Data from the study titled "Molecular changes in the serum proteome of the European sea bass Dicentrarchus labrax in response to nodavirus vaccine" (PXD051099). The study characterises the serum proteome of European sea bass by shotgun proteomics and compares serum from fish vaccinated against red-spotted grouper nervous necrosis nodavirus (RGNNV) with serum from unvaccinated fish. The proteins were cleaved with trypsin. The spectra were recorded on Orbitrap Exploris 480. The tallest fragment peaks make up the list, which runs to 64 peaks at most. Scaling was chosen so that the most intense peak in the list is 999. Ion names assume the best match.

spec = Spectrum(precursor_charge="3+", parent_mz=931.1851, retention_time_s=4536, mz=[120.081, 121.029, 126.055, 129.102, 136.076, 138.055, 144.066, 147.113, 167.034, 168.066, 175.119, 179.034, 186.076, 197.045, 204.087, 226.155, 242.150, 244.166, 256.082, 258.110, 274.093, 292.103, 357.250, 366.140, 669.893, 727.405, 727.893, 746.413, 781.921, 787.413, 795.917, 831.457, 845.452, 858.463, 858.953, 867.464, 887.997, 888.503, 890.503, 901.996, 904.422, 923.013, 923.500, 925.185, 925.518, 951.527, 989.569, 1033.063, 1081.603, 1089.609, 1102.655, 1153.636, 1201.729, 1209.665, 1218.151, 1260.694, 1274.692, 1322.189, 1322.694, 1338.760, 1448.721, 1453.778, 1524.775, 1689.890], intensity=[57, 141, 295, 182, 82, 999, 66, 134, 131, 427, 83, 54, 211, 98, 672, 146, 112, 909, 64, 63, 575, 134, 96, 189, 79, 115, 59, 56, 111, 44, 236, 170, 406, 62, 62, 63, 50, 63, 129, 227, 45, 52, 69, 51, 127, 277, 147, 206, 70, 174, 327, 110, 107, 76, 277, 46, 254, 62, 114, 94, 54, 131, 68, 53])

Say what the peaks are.
y1 (147.113) | y2 (244.166) | y3 (357.250) | y7 (890.503) | y8 (989.569) | y9 (1102.655) | y10 (1201.729) | y11²⁺ (669.893) | y12²⁺ (727.405) | y22³⁺ (888.503) | b3 (242.150) | b10 (1081.603) | b13 (1453.778) | b14²⁺ (795.917) | b15 (1689.890) | b15²⁺ (845.452) | b16²⁺ (901.996) | b17²⁺ (951.527) | b18²⁺ (1033.063) | b19²⁺ (1089.609) | b20²⁺ (1153.636) | b21²⁺ (1218.151) | b22²⁺ (1274.692) | y1-H2O (129.102) | y2-H2O (226.155) | b14-NH3²⁺ (787.413) | prec-H2O³⁺ (925.185) | prec-NH3³⁺ (925.518) | EQ internal (258.110) | imm Y (136.076)

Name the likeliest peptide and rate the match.
GALLVDRVEQKEDHVLVYIQELPK
Confidence: secure, 99%
Alternatives: none